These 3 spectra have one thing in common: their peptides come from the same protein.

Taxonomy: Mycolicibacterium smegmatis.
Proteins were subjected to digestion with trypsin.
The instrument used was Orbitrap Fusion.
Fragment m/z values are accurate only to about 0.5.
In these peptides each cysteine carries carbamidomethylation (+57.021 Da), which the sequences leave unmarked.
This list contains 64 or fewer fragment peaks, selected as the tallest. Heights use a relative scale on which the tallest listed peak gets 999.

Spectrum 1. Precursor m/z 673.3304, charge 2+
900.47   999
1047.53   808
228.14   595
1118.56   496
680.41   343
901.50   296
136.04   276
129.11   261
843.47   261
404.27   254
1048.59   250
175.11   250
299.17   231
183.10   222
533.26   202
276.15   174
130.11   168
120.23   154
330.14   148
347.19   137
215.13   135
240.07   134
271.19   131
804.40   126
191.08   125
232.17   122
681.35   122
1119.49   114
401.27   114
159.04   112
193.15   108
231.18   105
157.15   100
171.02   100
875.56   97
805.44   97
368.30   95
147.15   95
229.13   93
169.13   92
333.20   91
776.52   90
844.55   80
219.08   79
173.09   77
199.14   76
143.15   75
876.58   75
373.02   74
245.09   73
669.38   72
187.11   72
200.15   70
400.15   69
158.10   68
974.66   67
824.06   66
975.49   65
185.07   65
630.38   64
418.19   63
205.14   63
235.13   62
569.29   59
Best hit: GAVAFGYFEATGR
Conf.: high, 99%
Annotated peaks:
900.47   999 [y8]
1047.53   808 [y9]
228.14   595 [b3]
1118.56   496 [y10]
680.41   343 [y6]
901.50   296 [y8+i]
136.04   276 [Imm-Y]
129.11   261 [b2]
843.47   261 [y7]
404.27   254 [y4]
1048.59   250 [y9+i]
175.11   250 [y1]
299.17   231 [b4]
183.10   222 [unknown]
533.26   202 [y5]
276.15   174 [unknown]
130.11   168 [unknown]
120.23   154 [Imm-F]
330.14   148 [unknown]
347.19   137 [unknown]
215.13   135 [y2-17]
240.07   134 [unknown]
271.19   131 [a4]
804.40   126 [unknown]
191.08   125 [unknown]
232.17   122 [y2]
681.35   122 [y6+i]
1119.49   114 [y10+i]
401.27   114 [unknown]
159.04   112 [unknown]
193.15   108 [unknown]
231.18   105 [unknown]
157.15   100 [y1-18]
171.02   100 [unknown]
875.56   97 [unknown]
805.44   97 [unknown]
368.30   95 [unknown]
147.15   95 [unknown]
229.13   93 [unknown]
169.13   92 [unknown]
333.20   91 [y3]
776.52   90 [unknown]
844.55   80 [y7+i]
219.08   79 [unknown]
173.09   77 [unknown]
199.14   76 [unknown]
143.15   75 [unknown]
876.58   75 [unknown]
373.02   74 [unknown]
245.09   73 [unknown]
669.38   72 [unknown]
187.11   72 [unknown]
200.15   70 [unknown]
400.15   69 [unknown]
158.10   68 [unknown]
974.66   67 [unknown]
824.06   66 [unknown]
975.49   65 [unknown]
185.07   65 [unknown]
630.38   64 [unknown]
418.19   63 [a5]
205.14   63 [unknown]
235.13   62 [unknown]
569.29   59 [unknown]

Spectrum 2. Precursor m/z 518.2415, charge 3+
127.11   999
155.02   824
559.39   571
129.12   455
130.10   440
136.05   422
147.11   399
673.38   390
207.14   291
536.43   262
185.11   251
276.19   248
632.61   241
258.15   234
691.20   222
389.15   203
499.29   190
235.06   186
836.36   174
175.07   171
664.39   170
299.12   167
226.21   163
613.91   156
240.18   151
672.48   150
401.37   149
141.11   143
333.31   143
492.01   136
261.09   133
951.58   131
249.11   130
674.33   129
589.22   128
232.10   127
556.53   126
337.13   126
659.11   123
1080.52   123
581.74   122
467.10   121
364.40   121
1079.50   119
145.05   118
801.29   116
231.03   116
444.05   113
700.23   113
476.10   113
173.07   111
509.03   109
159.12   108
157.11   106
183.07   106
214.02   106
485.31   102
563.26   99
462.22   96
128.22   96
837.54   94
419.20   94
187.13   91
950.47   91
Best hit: GPATM[+15.9949]ENYHFLEK
Conf.: high, 99%
Annotated peaks:
127.11   999 [a2]
155.02   824 [b2]
559.39   571 [unknown]
129.12   455 [y1-18]
130.10   440 [unknown]
136.05   422 [Imm-Y]
147.11   399 [y1]
673.38   390 [y5]
207.14   291 [unknown]
536.43   262 [y4]
185.11   251 [unknown]
276.19   248 [y2]
632.61   241 [unknown]
258.15   234 [y2-18]
691.20   222 [unknown]
389.15   203 [y3]
499.29   190 [unknown]
235.06   186 [unknown]
836.36   174 [y6]
175.07   171 [unknown]
664.39   170 [y10^2]
299.12   167 [unknown]
226.21   163 [b3]
613.91   156 [y9^2]
240.18   151 [unknown]
672.48   150 [unknown]
401.37   149 [unknown]
141.11   143 [unknown]
333.31   143 [unknown]
492.01   136 [unknown]
261.09   133 [unknown]
951.58   131 [unknown]
249.11   130 [unknown]
674.33   129 [y5+i]
589.22   128 [unknown]
232.10   127 [unknown]
556.53   126 [unknown]
337.13   126 [unknown]
659.11   123 [unknown]
1080.52   123 [unknown]
581.74   122 [unknown]
467.10   121 [unknown]
364.40   121 [unknown]
1079.50   119 [y8]
145.05   118 [unknown]
801.29   116 [unknown]
231.03   116 [unknown]
444.05   113 [unknown]
700.23   113 [y11^2 or b7-17]
476.10   113 [y7^2]
173.07   111 [unknown]
509.03   109 [unknown]
159.12   108 [unknown]
157.11   106 [unknown]
183.07   106 [unknown]
214.02   106 [unknown]
485.31   102 [unknown]
563.26   99 [unknown]
462.22   96 [unknown]
128.22   96 [unknown]
837.54   94 [y6+i]
419.20   94 [y6^2]
187.13   91 [unknown]
950.47   91 [y7]

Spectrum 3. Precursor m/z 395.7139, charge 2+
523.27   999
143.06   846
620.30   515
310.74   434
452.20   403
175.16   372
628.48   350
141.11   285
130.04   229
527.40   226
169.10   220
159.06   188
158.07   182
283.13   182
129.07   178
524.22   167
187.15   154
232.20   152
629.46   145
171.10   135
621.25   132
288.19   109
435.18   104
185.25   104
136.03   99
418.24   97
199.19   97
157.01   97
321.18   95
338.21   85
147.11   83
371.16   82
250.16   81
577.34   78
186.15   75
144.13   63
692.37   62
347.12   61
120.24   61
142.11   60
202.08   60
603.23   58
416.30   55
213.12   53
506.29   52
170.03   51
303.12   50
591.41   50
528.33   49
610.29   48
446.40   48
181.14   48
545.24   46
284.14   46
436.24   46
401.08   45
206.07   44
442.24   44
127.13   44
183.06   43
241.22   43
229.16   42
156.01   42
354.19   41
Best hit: GIPANYR
Conf.: high, 98%
Annotated peaks:
523.27   999 [y4]
143.06   846 [a2]
620.30   515 [y5]
310.74   434 [y5^2]
452.20   403 [y3]
175.16   372 [y1]
628.48   350 [unknown]
141.11   285 [unknown]
130.04   229 [unknown]
527.40   226 [unknown]
169.10   220 [unknown]
159.06   188 [unknown]
158.07   182 [y1-17]
283.13   182 [unknown]
129.07   178 [unknown]
524.22   167 [y4+i]
187.15   154 [unknown]
232.20   152 [unknown]
629.46   145 [unknown]
171.10   135 [b2]
621.25   132 [y5+i]
288.19   109 [unknown]
435.18   104 [b5-18 or y3-17]
185.25   104 [unknown]
136.03   99 [Imm-Y]
418.24   97 [unknown]
199.19   97 [unknown]
157.01   97 [y1-18]
321.18   95 [b4-18 or y2-17]
338.21   85 [y2]
147.11   83 [unknown]
371.16   82 [unknown]
250.16   81 [b3-18]
577.34   78 [unknown]
186.15   75 [unknown]
144.13   63 [unknown]
692.37   62 [unknown]
347.12   61 [unknown]
120.24   61 [unknown]
142.11   60 [unknown]
202.08   60 [unknown]
603.23   58 [y5-17]
416.30   55 [unknown]
213.12   53 [unknown]
506.29   52 [y4-17]
170.03   51 [unknown]
303.12   50 [unknown]
591.41   50 [unknown]
528.33   49 [unknown]
610.29   48 [unknown]
446.40   48 [unknown]
181.14   48 [unknown]
545.24   46 [unknown]
284.14   46 [unknown]
436.24   46 [unknown]
401.08   45 [unknown]
206.07   44 [unknown]
442.24   44 [unknown]
127.13   44 [unknown]
183.06   43 [unknown]
241.22   43 [unknown]
229.16   42 [unknown]
156.01   42 [unknown]
354.19   41 [unknown]

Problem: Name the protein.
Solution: catalase (MSMEI_6071, I7GAC8).

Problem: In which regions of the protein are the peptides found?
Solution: GPATMENYHFLEK (39-51), GAVAFGYFEATGR (69-81), GIPANYR (200-206).

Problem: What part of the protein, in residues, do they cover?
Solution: 33 of 553 amino acid residues (6%).